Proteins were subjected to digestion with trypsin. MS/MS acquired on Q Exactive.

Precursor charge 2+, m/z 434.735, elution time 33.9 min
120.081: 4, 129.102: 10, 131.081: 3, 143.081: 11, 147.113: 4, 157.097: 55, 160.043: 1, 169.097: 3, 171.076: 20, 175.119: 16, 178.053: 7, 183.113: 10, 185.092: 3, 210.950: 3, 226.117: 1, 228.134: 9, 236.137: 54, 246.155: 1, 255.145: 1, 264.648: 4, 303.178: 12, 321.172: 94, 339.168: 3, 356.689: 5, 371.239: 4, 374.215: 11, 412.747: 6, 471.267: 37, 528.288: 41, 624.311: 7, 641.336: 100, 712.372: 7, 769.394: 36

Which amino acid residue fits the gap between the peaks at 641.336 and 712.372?
The gap amounts to 71.036; the matching residue is alanine (A) at residue mass 71.037.

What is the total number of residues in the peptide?
It contains 10 residues.

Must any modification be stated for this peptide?
Yes - oxidation on P4.

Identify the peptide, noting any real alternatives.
{"VGAP[Oxidation]GPAGAR": "90%"}

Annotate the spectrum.
129.102 (a2), 143.081 (internal P[Oxidation]G-CO), 157.097 (b2), 169.097 (internal PA), 171.076 (internal P[Oxidation]G), 175.119 (y1), 185.092 (internal AP[Oxidation]), 226.117 (internal GPA), 228.134 (b3), 236.137 (y5 2+), 246.155 (y2), 264.648 (y6 2+), 303.178 (y3), 321.172 (y7 2+), 339.168 (internal AP[Oxidation]GP), 356.689 (y8 2+), 374.215 (y4), 471.267 (y5), 528.288 (y6), 624.311 (y7-NH3), 641.336 (y7), 712.372 (y8), 769.394 (y9)

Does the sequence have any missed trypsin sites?
Count: 0.